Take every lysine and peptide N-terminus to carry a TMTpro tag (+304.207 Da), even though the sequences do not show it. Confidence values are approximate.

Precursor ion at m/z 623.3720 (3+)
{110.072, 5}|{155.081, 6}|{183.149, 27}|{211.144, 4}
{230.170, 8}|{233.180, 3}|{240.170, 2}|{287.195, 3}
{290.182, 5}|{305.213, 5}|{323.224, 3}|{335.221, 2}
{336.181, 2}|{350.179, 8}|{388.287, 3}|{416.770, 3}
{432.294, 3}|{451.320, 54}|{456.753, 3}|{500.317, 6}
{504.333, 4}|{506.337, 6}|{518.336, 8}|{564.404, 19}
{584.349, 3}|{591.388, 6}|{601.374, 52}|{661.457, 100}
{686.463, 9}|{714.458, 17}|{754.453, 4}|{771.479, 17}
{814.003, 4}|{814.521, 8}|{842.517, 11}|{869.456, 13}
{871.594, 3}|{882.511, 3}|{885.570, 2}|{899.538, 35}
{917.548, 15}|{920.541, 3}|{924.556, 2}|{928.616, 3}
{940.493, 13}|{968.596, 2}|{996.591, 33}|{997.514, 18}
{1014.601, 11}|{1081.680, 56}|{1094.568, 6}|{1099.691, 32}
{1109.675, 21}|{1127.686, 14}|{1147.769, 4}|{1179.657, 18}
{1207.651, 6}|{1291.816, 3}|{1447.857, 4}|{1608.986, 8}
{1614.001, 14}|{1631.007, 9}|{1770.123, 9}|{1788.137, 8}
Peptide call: RGT[+79.9663]IGAGPIPIK [high]
Modified residues: phosphorylation on T3; Calculated monoisotopic mass: 1867.0942 Da; Mass error: +0.0 ppm; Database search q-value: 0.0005; Species: Homo sapiens; Measured neutral mass: 1867.094 Da; Residues whose order the peaks leave open: R1-G2, I4-G5
Explained peaks:
451.320,y1
564.404,y2
661.457,y3
871.594,y5
928.616,y6
518.336,b2
350.179,b3++
869.456,b5
940.493,b6
997.514,b7
1094.568,b8
1207.651,b9
601.374,b3-H3PO4
714.458,b4-H3PO4
771.479,b5-H3PO4
842.517,b6-H3PO4
899.538,b7-H3PO4
996.591,b8-H3PO4
1109.675,b9-H3PO4
1179.657,a9
155.081,GP internal
183.149,PI-CO internal
211.144,PI internal
305.213,cleaved tag

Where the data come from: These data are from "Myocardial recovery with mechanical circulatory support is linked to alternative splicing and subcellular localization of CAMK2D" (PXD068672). Taxonomy: Homo sapiens. Digest: trypsin. Instrument = Q Exactive HF-X. Fragment peaks have been charge-reduced to 1+ wherever their charge could be determined.